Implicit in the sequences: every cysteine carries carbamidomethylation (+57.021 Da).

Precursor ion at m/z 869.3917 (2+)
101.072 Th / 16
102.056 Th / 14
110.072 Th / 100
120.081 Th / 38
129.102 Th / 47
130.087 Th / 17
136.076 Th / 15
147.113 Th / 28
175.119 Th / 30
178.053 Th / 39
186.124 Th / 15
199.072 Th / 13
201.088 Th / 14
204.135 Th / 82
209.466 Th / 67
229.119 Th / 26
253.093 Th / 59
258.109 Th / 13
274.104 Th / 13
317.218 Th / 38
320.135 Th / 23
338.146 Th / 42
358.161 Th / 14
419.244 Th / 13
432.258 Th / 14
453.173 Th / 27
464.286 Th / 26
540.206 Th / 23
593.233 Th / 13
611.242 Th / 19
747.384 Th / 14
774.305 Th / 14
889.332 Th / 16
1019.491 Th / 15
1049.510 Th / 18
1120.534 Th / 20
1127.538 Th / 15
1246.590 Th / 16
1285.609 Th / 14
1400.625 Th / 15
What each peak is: y(1) +K at 147.113; y(2) +G at 204.135; y(3) +L at 317.218; y(4) +F at 464.286; y(9) at 1127.538; y(11) +SA at 1285.609; y(12) +D at 1400.625; b(2) +AE at 201.088; b(3) +H at 338.146; b(4) +D at 453.173; b(5) +S at 540.206; b(6) +A at 611.242; b(7) +Y at 774.305; b(8) +D at 889.332; y(1)-18 at 129.102; y(1)-17 at 130.087; y(2)-18 at 186.124; b(3)-18 at 320.135; b(6)-18 at 593.233; int HD at 253.093; int QE at 258.109; int DSA at 274.104; imm Q at 101.072; imm E at 102.056; imm H at 110.072; imm F at 120.081; imm Y at 136.076
Best match: AEHDSAYDQEQFLGK
ID confidence: 0.99
Molecular formula: C75H108N20O28
Precursor error: +2.7 ppm
Intensity explained: 72%
Protein's organism: Macrostomum lignano
Stretches of unproven order: A1-E2, Q9-Q11

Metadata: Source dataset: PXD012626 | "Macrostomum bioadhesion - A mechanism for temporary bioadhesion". Source organism: Macrostomum lignano. Conditions of this sample: strain: DV1; material: tail tissue; extract: deglycosylated. For digestion, trypsin was used. Which instrument and fragmentation? Q Exactive and HCD.